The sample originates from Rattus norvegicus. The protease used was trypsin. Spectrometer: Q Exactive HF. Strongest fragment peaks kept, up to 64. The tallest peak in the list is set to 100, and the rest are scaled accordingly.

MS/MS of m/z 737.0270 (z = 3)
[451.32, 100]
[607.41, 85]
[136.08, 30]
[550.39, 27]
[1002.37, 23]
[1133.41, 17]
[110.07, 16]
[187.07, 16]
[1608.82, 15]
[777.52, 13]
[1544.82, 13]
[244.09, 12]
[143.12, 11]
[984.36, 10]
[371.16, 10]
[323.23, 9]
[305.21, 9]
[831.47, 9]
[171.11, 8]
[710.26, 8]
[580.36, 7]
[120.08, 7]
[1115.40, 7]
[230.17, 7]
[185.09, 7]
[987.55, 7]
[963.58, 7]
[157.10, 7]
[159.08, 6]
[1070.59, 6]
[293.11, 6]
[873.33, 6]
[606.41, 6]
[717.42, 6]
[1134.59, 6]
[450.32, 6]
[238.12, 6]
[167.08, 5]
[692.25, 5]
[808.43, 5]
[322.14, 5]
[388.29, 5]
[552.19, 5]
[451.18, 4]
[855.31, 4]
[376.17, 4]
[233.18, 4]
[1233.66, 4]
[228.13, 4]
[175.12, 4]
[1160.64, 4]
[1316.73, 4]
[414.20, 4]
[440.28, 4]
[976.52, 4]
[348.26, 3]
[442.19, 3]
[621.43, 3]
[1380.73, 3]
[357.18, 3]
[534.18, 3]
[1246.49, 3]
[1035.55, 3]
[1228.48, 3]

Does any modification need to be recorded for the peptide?
Yes. Mods: a TMTpro tag on K18.

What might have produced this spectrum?
  TGYESGDYEMLGEGLGVK(+304.21): confident

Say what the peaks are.
451.32 [y1], 607.41 [y3], 136.08 [imm. Y], 550.39 [y2], 1002.37 [b9], 1133.41 [b10], 187.07 [int(GE)], 777.52 [y5], 244.09 [int(GEG)], 143.12 [int(LG-CO)], 984.36 [b9-H2O], 305.21 [tag ion], 171.11 [int(LG)], 710.26 [b7], 1115.40 [b10-H2O], 963.58 [y7], 157.10 [int(GV)], 159.08 [b2], 293.11 [int(YE)], 873.33 [b8], 692.25 [b7-H2O], 322.14 [b3], 451.18 [b4], 855.31 [b8-H2O], 228.13 [int(GLG)], 357.18 [int(LGEG)], 1246.49 [b11], 1228.48 [b11-H2O]